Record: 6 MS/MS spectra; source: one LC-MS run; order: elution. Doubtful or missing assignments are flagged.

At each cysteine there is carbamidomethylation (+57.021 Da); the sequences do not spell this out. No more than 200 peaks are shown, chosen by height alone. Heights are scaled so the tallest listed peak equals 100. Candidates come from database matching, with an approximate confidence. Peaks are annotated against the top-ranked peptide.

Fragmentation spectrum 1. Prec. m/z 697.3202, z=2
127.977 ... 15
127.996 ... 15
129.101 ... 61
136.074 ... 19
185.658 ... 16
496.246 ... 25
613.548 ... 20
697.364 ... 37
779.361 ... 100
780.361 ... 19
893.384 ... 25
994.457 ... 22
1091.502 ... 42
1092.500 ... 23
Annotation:
immonium Y 136.074
y4 496.246
y7 779.361
y7 iso1 780.361
y9 994.457
y10 1091.502
y10 iso1 1092.500
Matches:
- TSNPTNPADSYAR | very likely, 90%
Modified residues: none
Explained intensity: 57%
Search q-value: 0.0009

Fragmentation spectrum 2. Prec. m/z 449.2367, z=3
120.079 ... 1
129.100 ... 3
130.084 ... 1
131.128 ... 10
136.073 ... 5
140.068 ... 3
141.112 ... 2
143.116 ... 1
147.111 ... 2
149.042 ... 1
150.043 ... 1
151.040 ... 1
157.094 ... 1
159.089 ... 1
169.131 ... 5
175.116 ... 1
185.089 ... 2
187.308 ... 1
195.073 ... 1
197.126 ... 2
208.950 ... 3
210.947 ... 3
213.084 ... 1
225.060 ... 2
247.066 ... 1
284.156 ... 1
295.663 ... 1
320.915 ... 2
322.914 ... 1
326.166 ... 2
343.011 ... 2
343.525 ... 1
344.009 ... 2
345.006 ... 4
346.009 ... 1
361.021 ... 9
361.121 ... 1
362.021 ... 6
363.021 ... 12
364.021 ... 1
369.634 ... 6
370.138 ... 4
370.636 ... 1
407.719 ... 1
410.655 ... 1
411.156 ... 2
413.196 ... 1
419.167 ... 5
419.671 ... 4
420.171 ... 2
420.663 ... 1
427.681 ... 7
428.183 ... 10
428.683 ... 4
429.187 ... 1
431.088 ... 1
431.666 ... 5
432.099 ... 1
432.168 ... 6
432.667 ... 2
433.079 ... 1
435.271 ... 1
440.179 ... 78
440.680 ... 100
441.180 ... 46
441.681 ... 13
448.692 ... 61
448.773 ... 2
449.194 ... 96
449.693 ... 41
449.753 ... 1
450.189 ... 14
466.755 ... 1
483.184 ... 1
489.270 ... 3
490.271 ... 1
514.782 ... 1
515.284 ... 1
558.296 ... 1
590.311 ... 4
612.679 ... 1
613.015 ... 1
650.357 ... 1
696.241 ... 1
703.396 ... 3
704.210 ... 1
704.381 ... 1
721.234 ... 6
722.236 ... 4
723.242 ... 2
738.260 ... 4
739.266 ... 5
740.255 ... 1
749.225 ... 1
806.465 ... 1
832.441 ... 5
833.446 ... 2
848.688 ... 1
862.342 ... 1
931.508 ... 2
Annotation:
y1-18 129.100
y1-17 130.084
y1 147.111
b2-18 213.084
y5^2+ 295.663
y9^3+ 343.525
y7-18^2+ 407.719
y4 489.270
y4 iso1 490.271
y9^2+ 514.782
y9^2+ iso1 515.284
y10^2+ 558.296
y5 590.311
y6 703.396
y7 832.441
y7 iso1 833.446
y8 931.508
Matches:
- ETSPVELTGERK | very likely, 90%
Modified residues: none
Explained intensity: 5%
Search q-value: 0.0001

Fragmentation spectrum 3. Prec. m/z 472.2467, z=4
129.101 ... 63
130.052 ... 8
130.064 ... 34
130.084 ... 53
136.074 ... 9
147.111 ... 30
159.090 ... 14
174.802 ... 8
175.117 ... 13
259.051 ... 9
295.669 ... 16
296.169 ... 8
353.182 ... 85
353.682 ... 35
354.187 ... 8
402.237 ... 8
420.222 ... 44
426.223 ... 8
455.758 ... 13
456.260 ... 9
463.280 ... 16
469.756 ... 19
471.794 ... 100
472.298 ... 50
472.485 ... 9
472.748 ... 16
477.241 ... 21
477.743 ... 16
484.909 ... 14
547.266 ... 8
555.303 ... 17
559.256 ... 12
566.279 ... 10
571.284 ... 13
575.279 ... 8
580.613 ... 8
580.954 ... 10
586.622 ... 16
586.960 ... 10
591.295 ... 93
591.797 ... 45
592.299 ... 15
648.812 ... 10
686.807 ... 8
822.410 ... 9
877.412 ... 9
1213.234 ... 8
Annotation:
y1-18 129.101
y1-17 130.084
y1 147.111
immonium W 159.090
y4^2+ 295.669
y4^2+ iso1 296.169
y5^2+ 353.182
y5^2+ iso1 353.682
y5^2+ iso2 354.187
b7^2+ 420.222
b8^2+ 469.756
b13^3+ 484.909
DRWT internal 559.256
b15^3+ 580.613
b11^2+ 591.295
b11^2+ iso1 591.797
b11^2+ iso2 592.299
b12^2+ 648.812
b7-17 822.410
y7 877.412
Matches:
- LDRRPSNVAGDDRWTK | very likely, 90%
Modified residues: none
Explained intensity: 56%
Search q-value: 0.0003

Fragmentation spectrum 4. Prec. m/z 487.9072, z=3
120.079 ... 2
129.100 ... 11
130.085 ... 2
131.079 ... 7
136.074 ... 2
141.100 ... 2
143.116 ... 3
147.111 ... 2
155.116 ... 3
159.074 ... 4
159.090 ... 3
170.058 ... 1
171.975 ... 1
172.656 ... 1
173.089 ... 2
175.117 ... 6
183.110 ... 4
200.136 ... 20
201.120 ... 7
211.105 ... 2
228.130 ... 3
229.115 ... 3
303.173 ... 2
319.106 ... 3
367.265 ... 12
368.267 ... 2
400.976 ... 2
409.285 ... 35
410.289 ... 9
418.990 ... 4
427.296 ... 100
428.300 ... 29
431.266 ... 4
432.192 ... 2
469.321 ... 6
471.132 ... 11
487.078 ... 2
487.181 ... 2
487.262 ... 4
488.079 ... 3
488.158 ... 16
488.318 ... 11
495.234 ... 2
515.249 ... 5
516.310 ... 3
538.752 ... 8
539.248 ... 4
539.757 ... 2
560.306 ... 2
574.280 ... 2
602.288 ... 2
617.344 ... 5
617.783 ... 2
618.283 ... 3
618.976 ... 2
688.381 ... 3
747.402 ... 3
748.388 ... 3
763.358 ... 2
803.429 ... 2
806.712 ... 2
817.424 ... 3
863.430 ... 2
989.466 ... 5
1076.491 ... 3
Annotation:
immonium W 159.090
y1 175.117
a2 200.136
b2-17 211.105
b2 228.130
y2 303.173
y3 431.266
y8^2+ 495.234
y9^2+ 538.752
y4 617.344
y11^2+ 617.783
y11^2+ iso1 618.283
y5 688.381
y6 817.424
y8 989.466
y9 1076.491
Matches:
- NLSASGDEAWKQR | near certain, 99%
Modified residues: none
Explained intensity: 18%
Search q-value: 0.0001

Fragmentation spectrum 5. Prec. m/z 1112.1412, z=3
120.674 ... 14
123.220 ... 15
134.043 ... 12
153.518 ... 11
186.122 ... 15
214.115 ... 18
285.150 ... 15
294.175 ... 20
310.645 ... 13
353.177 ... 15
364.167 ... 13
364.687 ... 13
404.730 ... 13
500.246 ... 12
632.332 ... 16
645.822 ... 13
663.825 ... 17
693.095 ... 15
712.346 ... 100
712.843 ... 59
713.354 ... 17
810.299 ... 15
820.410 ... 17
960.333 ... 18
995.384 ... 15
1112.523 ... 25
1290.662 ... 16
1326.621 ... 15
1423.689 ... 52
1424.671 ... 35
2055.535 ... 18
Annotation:
y1 134.043
PPAS internal 353.177
y14^2+ 663.825
y15^2+ 712.346
y15^2+ iso1 712.843
b8 810.299
b11 995.384
y14 1326.621
y15 1423.689
Matches:
- M[Oxidation]YQGAGGEAGGPGASGMDDDAPPASGGAGPKIEEVD | toss-up, 60%
- another sequence or form | toss-up, 40%

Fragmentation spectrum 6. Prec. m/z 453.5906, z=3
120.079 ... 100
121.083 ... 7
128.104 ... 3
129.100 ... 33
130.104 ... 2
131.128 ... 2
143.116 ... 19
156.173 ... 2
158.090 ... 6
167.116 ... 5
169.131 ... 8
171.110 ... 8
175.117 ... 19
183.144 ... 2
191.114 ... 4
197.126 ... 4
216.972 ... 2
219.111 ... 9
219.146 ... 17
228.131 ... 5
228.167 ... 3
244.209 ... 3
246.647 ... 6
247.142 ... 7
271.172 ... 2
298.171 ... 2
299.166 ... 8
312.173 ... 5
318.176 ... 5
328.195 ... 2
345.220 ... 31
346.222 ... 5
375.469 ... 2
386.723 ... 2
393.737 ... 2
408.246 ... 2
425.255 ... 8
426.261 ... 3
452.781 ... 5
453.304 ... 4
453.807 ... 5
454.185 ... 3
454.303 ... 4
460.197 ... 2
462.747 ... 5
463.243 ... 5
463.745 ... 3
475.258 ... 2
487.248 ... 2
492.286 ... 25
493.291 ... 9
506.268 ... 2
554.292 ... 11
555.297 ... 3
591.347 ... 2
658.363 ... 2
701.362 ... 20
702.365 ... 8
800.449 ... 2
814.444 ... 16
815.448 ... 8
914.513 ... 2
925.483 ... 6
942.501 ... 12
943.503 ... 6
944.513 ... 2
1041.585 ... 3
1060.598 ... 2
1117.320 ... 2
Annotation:
immonium F 120.079
immonium F iso1 121.083
AV-28 internal 143.116
y1-17 158.090
AV internal 171.110
y1 175.117
FA-28 internal 191.114
FA internal 219.111
a2 219.146
VQ internal 228.131
b2 247.142
AVQ internal 299.166
y2 312.173
b3 318.176
y3 425.255
y3 iso1 426.261
y7-18^2+ 462.747
y7-17^2+ 463.243
y7-17^2+ iso1 463.745
y4 554.292
y4 iso1 555.297
y5 701.362
y5 iso1 702.365
y6 814.444
y6 iso1 815.448
y7-17 925.483
y7 942.501
y7 iso1 943.503
y7 iso2 944.513
Matches:
- VFAVQLFELHR | near certain, 99%
Modified residues: none
Explained intensity: 62%
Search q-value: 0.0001

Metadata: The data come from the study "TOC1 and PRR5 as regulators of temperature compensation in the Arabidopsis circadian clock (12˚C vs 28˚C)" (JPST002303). The material is from Arabidopsis thaliana. Protein cleavage by trypsin. MS2 spectra: HCD, acquired on Orbitrap Exploris 480.